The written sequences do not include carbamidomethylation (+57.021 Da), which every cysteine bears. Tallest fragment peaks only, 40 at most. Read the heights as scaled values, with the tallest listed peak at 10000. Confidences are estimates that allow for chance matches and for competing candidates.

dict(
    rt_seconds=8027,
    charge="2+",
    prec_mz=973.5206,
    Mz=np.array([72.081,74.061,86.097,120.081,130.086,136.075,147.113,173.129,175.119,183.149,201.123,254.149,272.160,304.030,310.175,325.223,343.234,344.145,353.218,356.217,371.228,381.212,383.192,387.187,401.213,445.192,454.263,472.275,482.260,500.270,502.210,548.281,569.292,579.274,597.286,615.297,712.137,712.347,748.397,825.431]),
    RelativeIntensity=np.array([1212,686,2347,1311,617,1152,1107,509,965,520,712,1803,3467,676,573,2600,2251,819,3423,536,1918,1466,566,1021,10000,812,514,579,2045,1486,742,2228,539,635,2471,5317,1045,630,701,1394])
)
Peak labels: Imm-V = 72.08; Imm-T = 74.06; Imm-L/I = 86.10; Imm-F = 120.08; Imm-Y = 136.08; int. TV-CO = 173.13; y1 = 175.12; int. TV = 201.12; b3-H2O = 254.15; b3 = 272.16; a4 = 343.23; int. VED = 344.15; b4-H2O = 353.22; b4 = 371.23; int. GTVE = 387.19; y3 = 401.21; int. TVED = 445.19; a5 = 472.28; b5-H2O = 482.26; b5 = 500.27; y4 = 548.28; b6-H2O = 597.29; b6 = 615.30; b7 = 712.35; y6 = 748.40; b8 = 825.43
Peptide candidates:
1) LGTVEDPIPIYSLFPER (99%)
Calculated mass: 1945.0197 Da
Explained intensity: 81%
Protein match: Cytochrome c oxidase subunit 4, mitochondrial (CNAG_05132, J9VIZ5)
Protein positions: 89-105
Measured neutral mass: 1945.027 Da
Stretches of unproven order: L1-T3, P9-Y11, S12-L13, P15-E16

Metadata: Sample source (organism): Cryptococcus neoformans VNI. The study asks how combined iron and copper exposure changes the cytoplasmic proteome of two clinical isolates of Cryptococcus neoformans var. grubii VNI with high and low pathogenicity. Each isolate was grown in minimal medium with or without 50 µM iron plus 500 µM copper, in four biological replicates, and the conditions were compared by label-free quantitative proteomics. The sample: strain: clinical isolate 2807 (VNI); material: cytoplasmic protein extract of yeast cells; medium: minimal medium. Protease: trypsin. Measured on Q Exactive HF.